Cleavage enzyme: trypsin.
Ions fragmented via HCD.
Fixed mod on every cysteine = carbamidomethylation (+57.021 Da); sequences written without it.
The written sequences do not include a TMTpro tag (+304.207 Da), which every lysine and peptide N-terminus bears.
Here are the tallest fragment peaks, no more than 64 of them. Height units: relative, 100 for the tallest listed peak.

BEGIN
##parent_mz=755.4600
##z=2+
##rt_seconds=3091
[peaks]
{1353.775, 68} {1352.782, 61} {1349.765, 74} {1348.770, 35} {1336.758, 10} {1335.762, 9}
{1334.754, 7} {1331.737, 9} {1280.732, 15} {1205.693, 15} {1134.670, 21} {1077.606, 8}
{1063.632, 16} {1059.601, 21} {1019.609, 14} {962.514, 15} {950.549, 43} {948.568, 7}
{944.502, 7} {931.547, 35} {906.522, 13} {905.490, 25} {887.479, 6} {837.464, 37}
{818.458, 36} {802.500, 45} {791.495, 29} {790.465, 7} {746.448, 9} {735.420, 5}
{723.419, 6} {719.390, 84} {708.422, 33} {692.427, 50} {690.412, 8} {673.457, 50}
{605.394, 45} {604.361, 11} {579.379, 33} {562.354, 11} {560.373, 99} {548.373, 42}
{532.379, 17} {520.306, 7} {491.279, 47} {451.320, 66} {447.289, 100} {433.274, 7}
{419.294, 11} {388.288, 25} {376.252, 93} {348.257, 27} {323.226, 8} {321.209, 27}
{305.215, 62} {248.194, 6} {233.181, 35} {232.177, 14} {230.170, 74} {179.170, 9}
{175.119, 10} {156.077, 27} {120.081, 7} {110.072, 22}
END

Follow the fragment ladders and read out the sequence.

The neutral mass calculated from the precursor m/z 755.4600 and charge 2+ is 1508.905 Da.

We read the y series from the C-terminus, starting from water plus a proton (19.018):
y1 451.320: +432.302 = K(+304.21)
y2 579.379: +128.059 = Q
y3 708.422: +129.043 = E
y4 837.464: +129.042 = E
y5 950.549: +113.085 = L/I
y6 1063.632: +113.083 = L/I
y7 1134.670: +71.038 = A
From the final y ion to the whole peptide (MH+): 375.24 = A with the terminal +304.21

Start at 1.007 (a proton) and follow the b series from the N-terminus:
b1 376.252: +375.245 = A with the terminal +304.21
b2 447.289: +71.037 = A
b3 560.373: +113.084 = L/I
b4 673.457: +113.084 = L/I
b5 802.500: +129.043 = E
b6 931.547: +129.047 = E
b7 1059.601: +128.054 = Q
Step from the last b ion to MH+ less water: 432.30 = K(+304.21)

The peptide that matches is AAIIEEQK, with a calculated mass of 1508.906 Da. The ladders do not distinguish L from I.

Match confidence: 0.99
Peak assignments: [(451.32, "y_1 +K"), (579.38, "y_2 +Q"), (708.42, "y_3 +E"), (837.46, "y_4 +E"), (950.55, "y_5 +I"), (1063.63, "y_6 +I"), (1134.67, "y_7 +A"), (376.25, "b_1 +A"), (447.29, "b_2 +A"), (560.37, "b_3 +I"), (673.46, "b_4 +I"), (802.50, "b_5 +E"), (931.55, "b_6 +E"), (1059.60, "b_7 +Q"), (562.35, "y_2-NH3"), (690.41, "y_3-H2O"), (348.26, "a_1"), (419.29, "a_2"), (532.38, "a_3"), (746.45, "precursor-H2O 2+"), (305.22, "whole tag")]